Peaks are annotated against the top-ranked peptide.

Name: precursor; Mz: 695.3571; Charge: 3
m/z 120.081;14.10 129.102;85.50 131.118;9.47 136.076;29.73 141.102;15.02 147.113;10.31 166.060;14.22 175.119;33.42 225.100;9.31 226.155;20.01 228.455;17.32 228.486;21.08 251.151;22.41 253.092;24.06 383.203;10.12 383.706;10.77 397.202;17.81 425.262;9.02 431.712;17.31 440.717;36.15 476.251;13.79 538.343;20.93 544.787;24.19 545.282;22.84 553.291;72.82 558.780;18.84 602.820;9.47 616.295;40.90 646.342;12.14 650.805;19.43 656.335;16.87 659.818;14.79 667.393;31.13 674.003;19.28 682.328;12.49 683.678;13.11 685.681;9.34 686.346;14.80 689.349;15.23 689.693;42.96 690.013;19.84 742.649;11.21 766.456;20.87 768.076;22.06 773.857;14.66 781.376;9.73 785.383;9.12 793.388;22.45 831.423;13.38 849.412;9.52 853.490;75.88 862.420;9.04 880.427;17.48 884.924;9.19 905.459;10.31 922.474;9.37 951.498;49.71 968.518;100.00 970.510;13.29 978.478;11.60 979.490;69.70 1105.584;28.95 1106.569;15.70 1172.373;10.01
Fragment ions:
968.518: y8
853.490: y7
553.291: y9²⁺
979.490: b8
951.498: y8-NH3
689.693: prec-NH3³⁺
616.295: b10²⁺
440.717: b7²⁺
175.119: y1
667.393: y5
1105.584: y9
253.092: internal-HD
793.388: b6
251.151: internal-LH
538.343: y4
766.456: y6
650.805: b11-H2O²⁺
558.780: b9²⁺
397.202: b6²⁺
880.427: b7
431.712: b7-H2O²⁺
656.335: b5
689.349: prec-H2O³⁺
659.818: b11²⁺
773.857: b13²⁺
476.251: y8-NH3²⁺
646.342: y11²⁺
602.820: y10²⁺
225.100: internal-HS
862.420: b7-H2O
425.262: y3
Candidate peptides:
1. LQEREHSVHDSVELHLR	confident, 99%
Formula: C88H142N30O29 | Calculated mass: 2083.0559 Da | Matched intensity: 62% | Bonds covered: 11 of 16 | Protein match: Sentrin-specific protease 1 (SENP1, Q9P0U3) | Species: Homo sapiens | Order not shown by the fragments: L1-E5, H15-L16

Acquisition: The biological material was derived from Homo sapiens. Enzymatic digestion was performed using trypsin. MS2 spectra: HCD, acquired on Orbitrap Exploris 480.